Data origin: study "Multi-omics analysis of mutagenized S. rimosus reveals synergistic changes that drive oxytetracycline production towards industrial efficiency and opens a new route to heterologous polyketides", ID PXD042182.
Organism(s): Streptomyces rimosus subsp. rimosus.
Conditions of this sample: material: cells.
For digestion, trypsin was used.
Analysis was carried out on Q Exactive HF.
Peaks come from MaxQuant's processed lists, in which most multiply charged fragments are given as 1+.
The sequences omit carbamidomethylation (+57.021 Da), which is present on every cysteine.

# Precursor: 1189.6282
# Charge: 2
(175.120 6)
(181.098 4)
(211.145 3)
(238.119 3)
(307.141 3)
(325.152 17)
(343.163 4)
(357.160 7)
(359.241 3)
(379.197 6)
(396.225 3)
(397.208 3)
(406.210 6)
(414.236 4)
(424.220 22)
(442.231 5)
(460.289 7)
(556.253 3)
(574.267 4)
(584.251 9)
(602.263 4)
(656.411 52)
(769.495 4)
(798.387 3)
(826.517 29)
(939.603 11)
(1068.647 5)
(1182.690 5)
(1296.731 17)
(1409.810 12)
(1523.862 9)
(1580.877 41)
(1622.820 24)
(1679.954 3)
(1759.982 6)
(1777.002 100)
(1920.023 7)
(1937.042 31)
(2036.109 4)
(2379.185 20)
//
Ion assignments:
y1: 175.12
y3: 359.24
y4: 460.29
y6: 656.41
y7: 769.50
y8: 826.52
y9: 939.60
y10: 1068.65
y11: 1182.69
y12: 1296.73
y13: 1409.81
y14: 1523.86
y15: 1580.88
y16: 1679.95
y17: 1777.00
y18: 1937.04
y19: 2036.11
b4: 343.16
b5: 442.23
b6: 602.26
b8: 798.39
y17-NH3: 1759.98
y18-NH3: 1920.02
b4-H2O: 325.15
b5-H2O: 424.22
b6-H2O: 584.25
a5: 414.24
a6: 574.27
internal LP: 211.15
internal VCP: 357.16
Top hit: SGPTVCPVGNLNNEIGLPVTALR
ID confidence: very high
Lower-ranked matches: none close
Calculated mass: 2377.2424 Da
Error: -0.2 ppm
Matched intensity: 85%
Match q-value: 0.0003
From protein: UDP-N-acetylmuramoyl-tripeptide--D-alanyl-D-alanine ligase (murF1, A0ABY3Z9R9)
Position in protein: 127-149
Stretches of unproven order: S1-T4, P18-V19, A21-L22